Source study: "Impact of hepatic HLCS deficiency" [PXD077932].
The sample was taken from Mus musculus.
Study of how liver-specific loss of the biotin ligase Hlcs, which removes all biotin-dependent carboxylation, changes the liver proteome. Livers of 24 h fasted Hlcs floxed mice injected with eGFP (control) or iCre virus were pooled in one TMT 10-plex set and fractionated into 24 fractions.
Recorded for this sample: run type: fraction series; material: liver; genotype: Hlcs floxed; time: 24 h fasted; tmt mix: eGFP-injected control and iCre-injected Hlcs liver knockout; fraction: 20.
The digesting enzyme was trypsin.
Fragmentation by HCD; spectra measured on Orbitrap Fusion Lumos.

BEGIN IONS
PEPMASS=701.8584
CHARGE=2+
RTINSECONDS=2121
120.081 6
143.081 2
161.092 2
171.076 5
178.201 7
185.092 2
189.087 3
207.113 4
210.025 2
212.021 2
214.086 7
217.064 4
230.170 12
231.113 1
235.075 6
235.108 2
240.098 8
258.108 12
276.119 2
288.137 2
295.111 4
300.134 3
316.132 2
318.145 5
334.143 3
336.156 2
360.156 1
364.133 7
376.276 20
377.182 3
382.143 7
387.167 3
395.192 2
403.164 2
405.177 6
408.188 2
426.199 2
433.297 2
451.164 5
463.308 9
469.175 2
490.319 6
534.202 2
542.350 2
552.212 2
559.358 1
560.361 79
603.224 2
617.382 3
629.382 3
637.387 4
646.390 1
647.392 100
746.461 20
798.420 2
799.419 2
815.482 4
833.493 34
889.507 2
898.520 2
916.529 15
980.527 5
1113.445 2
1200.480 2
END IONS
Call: STSFM[+15.9949]SVSPSK[+229.1629] - almost certain, 99%
PTMs: oxidation on M5 and a TMT 6/10/11-plex tag on K11; Calculated monoisotopic mass: 1401.7013 Da; Matched intensity: 82%; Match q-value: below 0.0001; Precursor neutral mass: 1401.702 Da
Fragment matches:
| m/z | ion |
|---|---|
| 120.081 | imm. F |
| 161.092 | a(2) |
| 171.076 | b(2)-H2O |
| 185.092 | internal SP |
| 189.087 | b(2) |
| 207.113 | internal SF-CO |
| 217.064 | internal M[+15.9949]S-H2O |
| 230.170 | intact tag |
| 235.075 | internal M[+15.9949]S |
| 235.108 | internal SF |
| 258.108 | b(3)-H2O |
| 276.119 | b(3) |
| 295.111 | internal FM[+15.9949] |
| 316.132 | internal M[+15.9949]SV-H2O |
| 318.145 | internal TSF-H2O |
| 334.143 | internal M[+15.9949]SV |
| 336.156 | internal TSF |
| 364.133 | internal SFM[+15.9949]-H2O |
| 376.276 | y(1) |
| 382.143 | internal SFM[+15.9949] |
| 405.177 | b(4)-H2O |
| 463.308 | y(2) |
| 469.175 | internal SFM[+15.9949]S |
| 542.350 | y(3)-H2O |
| 552.212 | b(5)-H2O |
| 560.361 | y(3) |
| 629.382 | y(4)-H2O |
| 647.392 | y(4) |
| 746.461 | y(5) |
| 815.482 | y(6)-H2O |
| 833.493 | y(6) |
| 916.529 | y(7)-CH4SO |
| 980.527 | y(7) |